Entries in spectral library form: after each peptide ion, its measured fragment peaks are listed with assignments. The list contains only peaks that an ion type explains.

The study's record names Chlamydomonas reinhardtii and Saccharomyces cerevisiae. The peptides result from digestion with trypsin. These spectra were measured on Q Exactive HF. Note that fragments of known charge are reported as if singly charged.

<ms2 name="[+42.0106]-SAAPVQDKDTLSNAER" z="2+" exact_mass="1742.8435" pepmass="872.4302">
<mass_to_charge>169.135 175.119 183.077 197.130 200.140 201.087 228.137 244.131 272.121 325.189 369.181 440.219 576.278 638.819 728.361 790.410 905.435 1033.529 1148.560 1258.603 1259.598 1276.623 1375.696 1472.736 1543.775 1614.793</mass_to_charge>
<I>8 32 27 5 11 28 8 7 29 8 7 9 9 8 5 19 17 18 19 8 12 13 12 100 13 9</I>
<annotation>"int. PV-CO" "y1" "b2-H2O" "int. PV" "int. VQ-CO" "b2" "int. VQ" "a3" "b3" "int. PVQ" "b4" "int. PVQD" "y5" "y11++" "y13-NH3++" "y7" "y8" "y9" "y10" "y11-H2O" "y11-NH3" "y11" "y12" "y13" "y14" "y15"</annotation>
</ms2>
Confidence in the match: near certain, 99%

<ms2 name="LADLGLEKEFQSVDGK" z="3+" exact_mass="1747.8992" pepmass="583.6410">
<mass_to_charge>129.102 130.087 147.113 157.134 185.129 204.135 300.156 319.161 505.262 668.841 780.392 909.430</mass_to_charge>
<I>100 20 34 74 33 58 70 25 17 26 20 25</I>
<annotation>"y1-H2O" "y1-NH3" "y1" "a2" "b2" "y2" "b3" "y3" "y5" "y12++" "y7" "y8"</annotation>
</ms2>
Confidence in the match: near certain, 99%